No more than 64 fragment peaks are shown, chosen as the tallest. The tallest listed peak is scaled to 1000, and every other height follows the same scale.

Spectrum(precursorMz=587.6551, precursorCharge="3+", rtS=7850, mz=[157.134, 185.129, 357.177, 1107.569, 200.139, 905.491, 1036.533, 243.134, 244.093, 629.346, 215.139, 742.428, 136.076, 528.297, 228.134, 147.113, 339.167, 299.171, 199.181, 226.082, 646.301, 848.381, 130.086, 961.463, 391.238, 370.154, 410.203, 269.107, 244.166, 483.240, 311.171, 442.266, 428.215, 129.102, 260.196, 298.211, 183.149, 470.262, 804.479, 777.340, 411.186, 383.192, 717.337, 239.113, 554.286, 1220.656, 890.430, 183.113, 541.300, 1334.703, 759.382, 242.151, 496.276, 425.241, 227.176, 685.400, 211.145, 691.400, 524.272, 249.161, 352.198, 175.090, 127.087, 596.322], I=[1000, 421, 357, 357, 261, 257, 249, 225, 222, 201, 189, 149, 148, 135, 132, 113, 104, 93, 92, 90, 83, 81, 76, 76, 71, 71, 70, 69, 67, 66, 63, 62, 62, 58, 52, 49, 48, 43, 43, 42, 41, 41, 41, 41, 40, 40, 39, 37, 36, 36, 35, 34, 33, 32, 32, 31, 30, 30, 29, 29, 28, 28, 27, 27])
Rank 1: ALLENIAMYLTHMLK
Assignment confidence: 0.99
Monoisotopic mass: 1759.9365 Da
Intensity explained: 83%
Bonds covered: 13 of 14
Measured neutral mass: 1759.943 Da
Order not fixed by the main ion series: A1-L2
Peak labels: y1-H2O (129.10), y1-NH3 (130.09), Y immonium (136.08), y1 (147.11), a2 (157.13), b2 (185.13), internal LL-CO (199.18), internal NI-CO (200.14), internal LT (215.14), internal EN-H2O (226.08), internal LL (227.18), internal NI (228.13), internal TH (239.11), internal LE (243.13), internal EN (244.09), y2 (260.20), internal HM (269.11), b3 (298.21), internal NIA (299.17), internal LEN-H2O (339.17), internal LTH (352.20), internal LEN (357.18), internal THM (370.15), y3 (391.24), internal ENIA (428.22), internal LLEN (470.26), internal LTHM (483.24), b5-NH3 (524.27), y4 (528.30), b5 (541.30), y9++ (554.29), y5 (629.35), y6 (742.43), y7 (905.49), y8 (1036.53), y9 (1107.57), y10 (1220.66), y11 (1334.70)

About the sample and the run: Organism(s): Mus musculus. Proteolysis: trypsin. Precursor fragmentation: HCD.